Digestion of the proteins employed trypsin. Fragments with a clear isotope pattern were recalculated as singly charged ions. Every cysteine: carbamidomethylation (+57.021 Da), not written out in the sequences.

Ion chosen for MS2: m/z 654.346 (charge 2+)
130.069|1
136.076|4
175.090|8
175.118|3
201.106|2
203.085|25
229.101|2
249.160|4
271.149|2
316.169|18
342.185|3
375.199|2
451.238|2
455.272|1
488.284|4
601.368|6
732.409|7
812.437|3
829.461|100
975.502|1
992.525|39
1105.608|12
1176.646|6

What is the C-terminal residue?
Arginine, written R.

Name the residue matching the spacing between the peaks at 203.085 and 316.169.
Delta = 113.084; match: leucine or isoleucine (L/I) (residue mass 113.084).

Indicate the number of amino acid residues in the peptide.
Its length is 11 residues.

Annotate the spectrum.
y1 +R at 175.118, y3 +AE at 375.199, y4 +L at 488.284, y5 +L at 601.368, y6 +M at 732.409, y7 +P at 829.461, y8 +Y at 992.525, y9 +I at 1105.608, y10 +A at 1176.646, b2 +MA at 203.085, b3 +I at 316.169, y7-NH3 at 812.437, y8-NH3 at 975.502, a2 at 175.090, int(PM-CO) at 201.106, int(PM) at 229.101, int(PML) at 342.185, int(PMLL) at 455.272, imm Y at 136.076

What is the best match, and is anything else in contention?
MAIYPMLLAER, 99%

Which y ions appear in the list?
y1, y3, y4, y5, y6, y7, y8, y9 and y10.

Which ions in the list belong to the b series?
b2 and b3.